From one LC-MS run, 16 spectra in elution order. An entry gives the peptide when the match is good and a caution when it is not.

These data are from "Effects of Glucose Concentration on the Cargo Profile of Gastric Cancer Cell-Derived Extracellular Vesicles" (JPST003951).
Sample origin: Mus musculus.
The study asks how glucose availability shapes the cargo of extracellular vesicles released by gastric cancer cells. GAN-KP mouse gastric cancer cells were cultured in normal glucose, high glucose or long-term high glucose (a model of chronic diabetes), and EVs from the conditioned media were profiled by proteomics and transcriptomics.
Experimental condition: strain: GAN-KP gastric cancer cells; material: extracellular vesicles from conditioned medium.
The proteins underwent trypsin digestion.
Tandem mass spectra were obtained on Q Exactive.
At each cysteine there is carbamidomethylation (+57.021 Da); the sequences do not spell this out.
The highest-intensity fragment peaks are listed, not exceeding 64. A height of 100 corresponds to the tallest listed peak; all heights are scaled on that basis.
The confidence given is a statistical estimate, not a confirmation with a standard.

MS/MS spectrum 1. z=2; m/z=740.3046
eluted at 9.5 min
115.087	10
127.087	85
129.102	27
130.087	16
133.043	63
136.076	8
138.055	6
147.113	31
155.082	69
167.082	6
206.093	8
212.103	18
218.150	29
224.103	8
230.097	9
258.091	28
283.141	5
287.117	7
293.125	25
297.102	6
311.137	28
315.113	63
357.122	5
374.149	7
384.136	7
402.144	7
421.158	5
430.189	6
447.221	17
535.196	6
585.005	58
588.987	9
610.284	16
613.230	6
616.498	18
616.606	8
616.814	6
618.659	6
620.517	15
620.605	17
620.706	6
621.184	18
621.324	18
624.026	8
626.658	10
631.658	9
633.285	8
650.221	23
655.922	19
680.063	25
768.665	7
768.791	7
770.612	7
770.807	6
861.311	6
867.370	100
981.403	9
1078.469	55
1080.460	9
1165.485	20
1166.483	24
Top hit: GPCSPNPCYNDAK (99%)
Modified residues: only the fixed ones | Molecular formula: C60H90N18O22S2 | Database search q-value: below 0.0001 | Source protein: Lactadherin (Mfge8, P21956)
Ions assigned: a2 127.087; y1-H2O 129.102; y1-NH3 130.087; Imm-C(cam) 133.043; Imm-Y 136.076; y1 147.113; b2 155.082; PN internal 212.103; y2 218.150; PC-CO internal 230.097; PC internal 258.091; a3 287.117; b3-H2O 297.102; b3 315.113; a4 374.149; b4-H2O 384.136; b4 402.144; PCY internal 421.158; y4-NH3 430.189; y4 447.221; NPCY internal 535.196; y5 610.284; PCYND internal 650.221; y7 867.370; y8 981.403; y9 1078.469; y10 1165.485; y10+i 1166.483

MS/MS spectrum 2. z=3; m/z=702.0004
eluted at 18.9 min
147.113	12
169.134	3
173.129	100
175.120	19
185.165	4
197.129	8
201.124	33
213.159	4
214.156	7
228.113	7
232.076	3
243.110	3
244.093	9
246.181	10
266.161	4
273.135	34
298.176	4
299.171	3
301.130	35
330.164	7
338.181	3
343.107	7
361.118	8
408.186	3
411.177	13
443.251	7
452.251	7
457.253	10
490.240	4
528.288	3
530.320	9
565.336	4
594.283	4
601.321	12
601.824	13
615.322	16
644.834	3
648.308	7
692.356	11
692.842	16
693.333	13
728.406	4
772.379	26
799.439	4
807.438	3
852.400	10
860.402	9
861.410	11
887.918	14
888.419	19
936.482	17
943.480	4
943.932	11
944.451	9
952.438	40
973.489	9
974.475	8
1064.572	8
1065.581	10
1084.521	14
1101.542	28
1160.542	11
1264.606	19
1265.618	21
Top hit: TVEACPVIREEGDNCQVK (90%)
Modified residues: only the fixed ones | Molecular formula: C85H142N26O32S2 | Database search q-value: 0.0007 | Source protein: Cation-independent mannose-6-phosphate receptor (Igf2r, Q07113)
Ions assigned: y1 147.113; a2 173.129; b2 201.124; y2 246.181; b3 330.164; EAC-H2O internal 343.107; EAC internal 361.118; y5 648.308; y13^2 772.379; y14^2 852.400; y15^2 887.918; y15^2+i 888.419; y16-NH3^2 943.932; y16^2 952.438
Probably co-isolated: HYQINQQWER/2 at m/z 701.35, with y1 175.120; b2 301.130; y3 490.240; y6 860.402; y7 973.489; y8 1101.542; y9 1264.606

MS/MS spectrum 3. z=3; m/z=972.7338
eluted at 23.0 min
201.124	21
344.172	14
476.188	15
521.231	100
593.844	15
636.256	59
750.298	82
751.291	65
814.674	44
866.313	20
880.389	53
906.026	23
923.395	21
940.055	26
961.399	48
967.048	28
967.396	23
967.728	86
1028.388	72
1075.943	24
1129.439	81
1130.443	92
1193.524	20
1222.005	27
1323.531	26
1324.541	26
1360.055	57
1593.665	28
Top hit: VTCDGAYRPVCAQDGHTYDNDCWR (90%)
Modified residues: only the fixed ones | Molecular formula: C120H174N38O42S3 | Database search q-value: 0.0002 | Source protein: Agrin (Agrn, A2ASQ1)
Ions assigned: b2 201.124; y2-NH3 344.172; b4 476.188; y3 521.231; y4 636.256; y5 750.298; y22^3 906.026; b8 923.395; precursor-NH3^3 967.048; y7 1028.388; y8 1129.439; y8+i 1130.443; y10 1323.531; y10+i 1324.541; b14 1593.665

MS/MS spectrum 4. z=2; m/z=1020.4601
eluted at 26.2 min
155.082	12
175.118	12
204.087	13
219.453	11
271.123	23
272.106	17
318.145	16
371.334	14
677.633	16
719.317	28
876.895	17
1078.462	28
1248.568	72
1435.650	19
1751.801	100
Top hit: CKPGYWGLSASNPEGCTR (90%)
Modified residues: only the fixed ones | Molecular formula: C86H130N26O28S2 | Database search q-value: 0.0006 | Source protein: Laminin subunit alpha-5 (Lama5, Q61001)
Ions assigned: PG internal 155.082; y1 175.118; b2-H2O 271.123; b2-NH3 272.106; PGY internal 318.145; y6 719.317; y10 1078.462; y12 1248.568; y16 1751.801

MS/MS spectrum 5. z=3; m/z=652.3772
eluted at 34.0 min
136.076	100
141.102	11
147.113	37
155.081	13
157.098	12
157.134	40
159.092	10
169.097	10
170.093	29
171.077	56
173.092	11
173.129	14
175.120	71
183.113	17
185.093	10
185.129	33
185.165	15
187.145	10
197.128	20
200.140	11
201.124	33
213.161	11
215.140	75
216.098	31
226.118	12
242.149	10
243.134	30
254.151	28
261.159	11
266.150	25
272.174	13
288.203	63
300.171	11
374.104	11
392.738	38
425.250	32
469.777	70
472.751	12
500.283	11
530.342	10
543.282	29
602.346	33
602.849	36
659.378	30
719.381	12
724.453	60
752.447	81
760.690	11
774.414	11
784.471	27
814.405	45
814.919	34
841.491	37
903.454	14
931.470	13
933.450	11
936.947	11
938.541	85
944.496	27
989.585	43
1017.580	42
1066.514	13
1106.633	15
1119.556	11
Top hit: LQSRPAVPPAPGPGQLTLR (90%)
Modified residues: none | Molecular formula: C87H147N27O24 | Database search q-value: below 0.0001 | Source protein: Synaptic vesicle membrane protein VAT-1 homolog (Vat1, Q62465)
Ions assigned: y1 175.120; APG internal 226.118; b2 242.149; PPA internal 266.150; y2 288.203; y7^2 392.738; b8^2 425.250; y9^2 469.777; b10-H2O^2 500.283; y12^2 602.346; y12^2+i 602.849; b7 752.447; y7 784.471; y8 841.491; y9 938.541; a10 989.585; b10 1017.580; y11 1106.633

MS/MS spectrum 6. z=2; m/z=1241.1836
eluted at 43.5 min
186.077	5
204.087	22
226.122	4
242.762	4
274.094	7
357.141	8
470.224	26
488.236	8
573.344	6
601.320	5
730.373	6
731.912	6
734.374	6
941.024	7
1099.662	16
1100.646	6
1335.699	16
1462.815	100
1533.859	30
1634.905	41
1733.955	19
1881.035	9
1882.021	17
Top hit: ISGETIFVTAPHEATAGIIGVNRK (90%)
Modified residues: none | Molecular formula: C110H181N31O34 | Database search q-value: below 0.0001
Ions assigned: b5-H2O 470.224; b5 488.236; y5 573.344; b6 601.320; b7-H2O 730.373; y14^2 731.912; y18^2 941.024; y11 1099.662; y14 1462.815; y15 1533.859; y16 1634.905; y17 1733.955; y18 1881.035

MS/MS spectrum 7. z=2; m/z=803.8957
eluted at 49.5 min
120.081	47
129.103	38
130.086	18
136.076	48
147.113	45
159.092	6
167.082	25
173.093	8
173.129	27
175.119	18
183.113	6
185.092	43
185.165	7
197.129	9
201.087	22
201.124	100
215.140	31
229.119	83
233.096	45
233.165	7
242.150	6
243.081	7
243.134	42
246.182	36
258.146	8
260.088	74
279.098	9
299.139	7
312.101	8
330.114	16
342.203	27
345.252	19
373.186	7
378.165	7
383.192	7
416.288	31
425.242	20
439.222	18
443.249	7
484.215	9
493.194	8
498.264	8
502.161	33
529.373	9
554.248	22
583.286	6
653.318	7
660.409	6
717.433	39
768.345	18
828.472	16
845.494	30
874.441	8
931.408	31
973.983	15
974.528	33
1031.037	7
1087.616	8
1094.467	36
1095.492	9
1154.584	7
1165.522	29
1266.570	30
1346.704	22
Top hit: EMSGDLEQGMLAVVK (99%)
Modified residues: none | Molecular formula: C67H115N17O24S2 | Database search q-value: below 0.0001 | Source protein: Annexin A11 (Anxa11, P97384)
Ions assigned: y1-H2O 129.103; y1-NH3 130.086; y1 147.113; a2 233.096; b2-H2O 243.081; y2 246.182; SGD internal 260.088; b3-H2O 330.114; y3 345.252; y4 416.288; b5-H2O 502.161; y5 529.373; y6 660.409; y7 717.433; y8-NH3 828.472; y8 845.494; y9 974.528; y10 1087.616; y13 1346.704

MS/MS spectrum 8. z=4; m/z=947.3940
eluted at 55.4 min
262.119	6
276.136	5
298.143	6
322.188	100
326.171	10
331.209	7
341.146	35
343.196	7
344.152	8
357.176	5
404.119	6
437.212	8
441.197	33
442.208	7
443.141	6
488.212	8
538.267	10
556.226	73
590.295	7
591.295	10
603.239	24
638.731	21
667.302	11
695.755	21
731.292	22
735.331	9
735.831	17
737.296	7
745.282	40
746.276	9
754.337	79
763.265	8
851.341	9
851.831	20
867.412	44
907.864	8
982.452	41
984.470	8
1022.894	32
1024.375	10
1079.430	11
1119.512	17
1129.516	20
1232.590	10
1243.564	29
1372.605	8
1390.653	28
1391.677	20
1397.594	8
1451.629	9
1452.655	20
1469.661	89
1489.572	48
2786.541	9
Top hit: GDACKDDFDHDNVPDIDDICPENFDISETDFR (99%)
Modified residues: only the fixed ones | Molecular formula: C158H228N42O63S2 | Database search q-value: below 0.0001 | Source protein: Thrombospondin-1 (Thbs1, P35441)
Ions assigned: NF internal 262.119; y2 322.188; PDI internal 326.171; PEN internal 341.146; b4 404.119; y3 437.212; PDID internal 441.197; PENF internal 488.212; y4 538.267; PDIDD internal 556.226; PENFD internal 603.239; b11^2 638.731; y5 667.302; b12^2 695.755; y12^2 735.331; y6-NH3 737.296; b13^2 745.282; y6 754.337; b15^2 851.341; y7 867.412; b16^2 907.864; y8 982.452; b18^2 1022.894; b9 1024.375; b19^2 1079.430; y9 1129.516; y10 1243.564; y11 1372.605; y12-H2O 1451.629; y12-NH3 1452.655; y12 1469.661; b13 1489.572

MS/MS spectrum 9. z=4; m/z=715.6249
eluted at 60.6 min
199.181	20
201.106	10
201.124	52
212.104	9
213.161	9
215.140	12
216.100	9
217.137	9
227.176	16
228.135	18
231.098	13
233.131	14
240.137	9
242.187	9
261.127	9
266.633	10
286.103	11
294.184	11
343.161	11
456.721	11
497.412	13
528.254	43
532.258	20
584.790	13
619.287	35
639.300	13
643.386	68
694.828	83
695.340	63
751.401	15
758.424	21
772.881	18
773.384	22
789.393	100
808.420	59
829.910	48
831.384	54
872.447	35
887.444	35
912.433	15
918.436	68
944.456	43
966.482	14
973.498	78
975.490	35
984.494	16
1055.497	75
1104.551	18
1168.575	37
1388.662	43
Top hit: LSDSTLKETLLNGVGYLHEGLSPMER (90%)
Modified residues: none | Molecular formula: C124H203N33O42S | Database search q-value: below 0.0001 | Source protein: U5 small nuclear ribonucleoprotein 200 kDa helicase (Snrnp200, Q6P4T2)
Ions assigned: LL-CO internal 199.181; b2 201.124; TL internal 215.140; LL internal 227.176; LN internal 228.135; ET internal 231.098; LK internal 242.187; y4^2 266.633; y9^2 528.254; y4 532.258; y10^2 584.790; y5 619.287; y12^2 694.828; y14^2 772.881; y14^2+i 773.384; y7 789.393; y15^2 829.910; y8 918.436; b9 975.490; y18-H2O^2 984.494; y9 1055.497; y10 1168.575; y12 1388.662

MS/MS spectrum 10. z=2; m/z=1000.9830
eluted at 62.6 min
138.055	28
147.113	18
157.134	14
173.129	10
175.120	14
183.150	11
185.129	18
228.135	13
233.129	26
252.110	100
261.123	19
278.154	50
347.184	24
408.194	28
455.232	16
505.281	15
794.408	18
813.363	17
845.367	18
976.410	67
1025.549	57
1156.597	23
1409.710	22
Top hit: HNIM(ox)DFAMPYFIQVMK (90%)
Modified residues: oxidation on M4 | Molecular formula: C92H137N21O23S3 | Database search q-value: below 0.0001
Ions assigned: y1 147.113; NI internal 228.135; b2 252.110; y2-NH3 261.123; y2 278.154; b3-H2O 347.184; PYF internal 408.194; y4 505.281; b7 845.367; b8 976.410; y8 1025.549; y9 1156.597

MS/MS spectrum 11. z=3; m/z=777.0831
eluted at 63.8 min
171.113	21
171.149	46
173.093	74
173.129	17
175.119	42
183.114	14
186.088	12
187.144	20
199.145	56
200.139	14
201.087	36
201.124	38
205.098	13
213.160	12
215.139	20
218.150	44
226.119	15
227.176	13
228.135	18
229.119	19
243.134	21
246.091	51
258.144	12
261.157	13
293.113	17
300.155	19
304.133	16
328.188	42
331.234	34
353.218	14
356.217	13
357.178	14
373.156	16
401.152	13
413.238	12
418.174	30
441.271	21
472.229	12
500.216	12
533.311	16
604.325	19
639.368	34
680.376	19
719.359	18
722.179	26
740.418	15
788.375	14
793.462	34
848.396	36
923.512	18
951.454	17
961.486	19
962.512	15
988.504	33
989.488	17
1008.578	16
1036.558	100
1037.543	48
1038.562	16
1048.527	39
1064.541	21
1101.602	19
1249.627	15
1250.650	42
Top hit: VVELLADIVQNSSLEDSQIEK (90%)
Modified residues: none | Molecular formula: C100H169N25O38 | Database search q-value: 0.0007 | Source protein: Cytochrome b-c1 complex subunit 1, mitochondrial (Uqcrc1, Q9CZ13)
Ions assigned: a2 171.149; b2 199.145; y2-H2O 258.144; LAD internal 300.155; b3 328.188; ELL internal 356.217; LLAD internal 413.238; b4 441.271; y5 604.325; y6 719.359; b7 740.418; y7 848.396; y8 961.486; y9 1048.527

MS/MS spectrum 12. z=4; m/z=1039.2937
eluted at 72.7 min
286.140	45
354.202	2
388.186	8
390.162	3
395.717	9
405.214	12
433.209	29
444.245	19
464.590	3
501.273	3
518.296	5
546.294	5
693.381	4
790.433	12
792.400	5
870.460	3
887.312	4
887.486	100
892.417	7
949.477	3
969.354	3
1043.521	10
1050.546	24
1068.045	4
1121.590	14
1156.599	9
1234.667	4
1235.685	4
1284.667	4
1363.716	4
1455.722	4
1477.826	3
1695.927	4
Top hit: GDIFIPYESRPDVVLQGNQMSIAFLELAYPPPGQVHR (90%)
Modified residues: none | Molecular formula: C190H289N49O54S | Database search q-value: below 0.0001 | Source protein: Laminin subunit alpha-5 (Lama5, Q61001)
Ions assigned: b3 286.140; y7^2 395.717; a4 405.214; b4 433.209; y8^2 444.245; a5 518.296; b5 546.294; y6 693.381; y7 790.433; y8-NH3 870.460; y8 887.486; y9 1050.546; y10 1121.590; y11 1234.667; y12 1363.716

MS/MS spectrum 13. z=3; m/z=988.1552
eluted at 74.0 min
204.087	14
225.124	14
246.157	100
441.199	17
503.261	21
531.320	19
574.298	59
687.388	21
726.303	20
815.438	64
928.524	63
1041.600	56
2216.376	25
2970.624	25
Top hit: SFCERFPEDGPELEEVLIQLAAADAR (90%)
Modified residues: only the fixed ones | Molecular formula: C129H200N34O44S | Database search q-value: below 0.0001 | Source protein: Dipeptidyl peptidase 3 (Dpp3, Q99KK7)
Ions assigned: y2 246.157; y5 503.261; y6 574.298; y7 687.388; b12^2 726.303; y8 815.438; y9 928.524; y10 1041.600

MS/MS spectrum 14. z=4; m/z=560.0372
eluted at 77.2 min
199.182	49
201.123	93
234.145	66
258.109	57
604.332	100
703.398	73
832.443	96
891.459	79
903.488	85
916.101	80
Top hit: AMDFDRDVLSALAEVEQLSK (90%)
Modified residues: none | Molecular formula: C96H157N25O34S | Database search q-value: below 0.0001 | Source protein: Laminin subunit beta-1 (Lamb1, P02469)
Ions assigned: LS internal 201.123; y2 234.145; EQ internal 258.109; y5 604.332; y6 703.398; y7 832.443; y8 903.488

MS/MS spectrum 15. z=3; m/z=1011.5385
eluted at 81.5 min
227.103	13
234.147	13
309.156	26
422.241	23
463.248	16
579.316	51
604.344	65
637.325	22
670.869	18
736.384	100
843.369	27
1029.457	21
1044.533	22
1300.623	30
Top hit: VPEPEAIPPNILSYLVTGISVNCAYTSK (60%); another sequence or form (40%)
Ions assigned: PE internal 227.103; y2 234.147; PPN internal 309.156; IPPN internal 422.241; b7 736.384; y7 843.369; y9 1029.457; b10 1044.533; y12 1300.623

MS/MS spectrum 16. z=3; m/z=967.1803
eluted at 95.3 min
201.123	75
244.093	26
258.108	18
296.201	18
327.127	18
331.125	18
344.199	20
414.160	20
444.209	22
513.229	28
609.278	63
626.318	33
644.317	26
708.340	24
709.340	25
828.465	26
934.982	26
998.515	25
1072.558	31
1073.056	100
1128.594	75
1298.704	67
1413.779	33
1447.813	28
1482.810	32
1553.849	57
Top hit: LSDQTVLFQGAGEAALGIAHLVVMAMEK (90%)
Modified residues: none | Molecular formula: C128H211N33O39S2 | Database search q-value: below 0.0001 | Source protein: NADP-dependent malic enzyme (Me1, P06801)
Ions assigned: b2 201.123; DQ internal 244.093; AGE internal 258.108; SDQ internal 331.125; b4 444.209; y5 609.278; b6-H2O 626.318; b6 644.317; y6 708.340; y20^2 998.515; y10 1128.594; y12 1298.704; y14 1482.810; y15 1553.849